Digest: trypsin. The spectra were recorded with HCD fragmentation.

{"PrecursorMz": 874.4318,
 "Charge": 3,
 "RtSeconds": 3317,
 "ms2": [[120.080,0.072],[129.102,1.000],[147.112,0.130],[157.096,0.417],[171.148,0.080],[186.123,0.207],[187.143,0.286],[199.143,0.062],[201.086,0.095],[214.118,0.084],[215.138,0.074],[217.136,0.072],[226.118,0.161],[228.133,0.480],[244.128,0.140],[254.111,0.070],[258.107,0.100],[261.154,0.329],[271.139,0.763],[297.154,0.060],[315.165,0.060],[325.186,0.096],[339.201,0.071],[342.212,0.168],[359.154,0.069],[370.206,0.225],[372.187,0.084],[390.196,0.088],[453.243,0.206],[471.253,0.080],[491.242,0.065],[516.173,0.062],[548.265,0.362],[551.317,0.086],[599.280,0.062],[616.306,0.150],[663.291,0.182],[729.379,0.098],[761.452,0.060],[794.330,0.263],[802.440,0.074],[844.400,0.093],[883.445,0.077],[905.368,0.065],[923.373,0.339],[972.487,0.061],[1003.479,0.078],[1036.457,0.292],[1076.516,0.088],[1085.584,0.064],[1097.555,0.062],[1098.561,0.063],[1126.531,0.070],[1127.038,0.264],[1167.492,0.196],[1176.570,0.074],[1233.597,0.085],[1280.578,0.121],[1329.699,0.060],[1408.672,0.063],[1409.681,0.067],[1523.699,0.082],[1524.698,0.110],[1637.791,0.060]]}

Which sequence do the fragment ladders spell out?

Since the precursor at m/z 874.4318 has charge 3+, its neutral mass is 2620.274 Da.

y series, C-terminal residue first, counted from water plus a proton (19.018):
y1 147.112: +128.094 = K
y2 261.154: +114.042 = N
y3 390.196: +129.042 = E
y4 491.242: +101.046 = T
y5 548.265: +57.023 = G
y6 663.291: +115.026 = D
y7 794.330: +131.039 = M
y8 923.373: +129.043 = E
y9 1036.457: +113.084 = L/I
y10 1167.492: +131.035 = M
y11 1280.578: +113.086 = L/I
y12 1408.672: +128.094 = K
y13 1523.699: +115.027 = D
Last y ion to MH+: 1097.58 = a gap, not read here

b-ion ladder, read starting at the N-terminus, from a single proton (1.007):
b 157.096: +156.089 = a gap that could be R, or G + V
b 271.139: +114.043 = N
b 370.206: +99.067 = V
b 471.253: +101.047 = T

Across the two ladders, b 471.253 to the complement of y 1523.699: 627.34 = a gap, not read here

So far the sequence reads (156.089 Da)NVT(627.34 Da)DKLMLEMDGTENK, with masses in place of the unread parts. L is written for L/I.

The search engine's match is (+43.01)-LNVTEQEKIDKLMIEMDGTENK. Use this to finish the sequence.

(+43.01)-L accounts for the 156.089 gap (calc. 156.090).
EQEKI accounts for the 627.34 gap (calc. 627.323).
Its calculated mass is 2620.272 Da, and the precursor gives 2620.274.

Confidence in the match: secure, 99%
Fragment matches: a1 = 129.102 | b2 = 271.139 | b1 = 157.096 | y5 = 548.265 | y8 = 923.373 | y2 = 261.154 | y9 = 1036.457 | y7 = 794.330 | b3 = 370.206 | NV-CO internal = 186.123 | b4-H2O = 453.243 | y10 = 1167.492 | y6 = 663.291 | a3 = 342.212 | y2-NH3 = 244.128 | y1 = 147.112 | y11 = 1280.578 | y13+i = 1524.698 | EQ internal = 258.107 | y3 = 390.196 | y3-H2O = 372.187 | NV internal = 214.118 | y13 = 1523.699 | b4 = 471.253 | y19²⁺ = 1126.531 | b2-NH3 = 254.111 | TEQ internal = 359.154 | y12+i = 1409.681 | y4 = 491.242 | y8-H2O = 905.368 | y12 = 1408.672 | NVT-H2O internal = 297.154 | NVT internal = 315.165